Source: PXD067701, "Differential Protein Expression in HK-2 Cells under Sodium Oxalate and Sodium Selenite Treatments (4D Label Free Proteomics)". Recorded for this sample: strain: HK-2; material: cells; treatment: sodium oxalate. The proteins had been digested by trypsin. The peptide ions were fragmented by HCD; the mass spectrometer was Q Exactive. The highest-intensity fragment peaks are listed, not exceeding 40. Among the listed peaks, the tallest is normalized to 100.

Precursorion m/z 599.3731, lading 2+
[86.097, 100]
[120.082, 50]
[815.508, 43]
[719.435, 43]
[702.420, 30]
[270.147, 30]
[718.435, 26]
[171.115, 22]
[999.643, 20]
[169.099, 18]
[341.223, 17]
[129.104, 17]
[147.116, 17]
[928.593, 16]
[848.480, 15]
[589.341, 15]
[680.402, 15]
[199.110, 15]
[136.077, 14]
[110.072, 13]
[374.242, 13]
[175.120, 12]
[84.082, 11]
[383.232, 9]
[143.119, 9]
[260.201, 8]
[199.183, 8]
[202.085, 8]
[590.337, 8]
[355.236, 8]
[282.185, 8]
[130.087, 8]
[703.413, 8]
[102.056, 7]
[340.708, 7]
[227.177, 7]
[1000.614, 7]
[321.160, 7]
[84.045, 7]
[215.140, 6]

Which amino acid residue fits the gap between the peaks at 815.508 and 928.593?
Gap: 113.085 | Match: leucine or isoleucine (L/I) | Residue mass: 113.084

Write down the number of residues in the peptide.
11 residues.

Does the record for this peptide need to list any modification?
Modifications to report: none.

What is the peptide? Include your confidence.
TPAILISEVVR [99%]

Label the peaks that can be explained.
Imm-E-H2O (84.045), Imm-L/I (86.097), Imm-E (102.056), internal PA (169.099), a2 (171.115), y1 (175.120), b2 (199.110), internal IL-CO (199.183), internal IL (227.177), b3 (270.147), internal PAI (282.185), a4 (355.236), b4 (383.232), y5 (589.341), y6 (702.420), y7 (815.508), y8 (928.593)

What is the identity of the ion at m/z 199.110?
The m/z 199.110 peak is b2, meaning the first 2 residues (TP), charge 1+.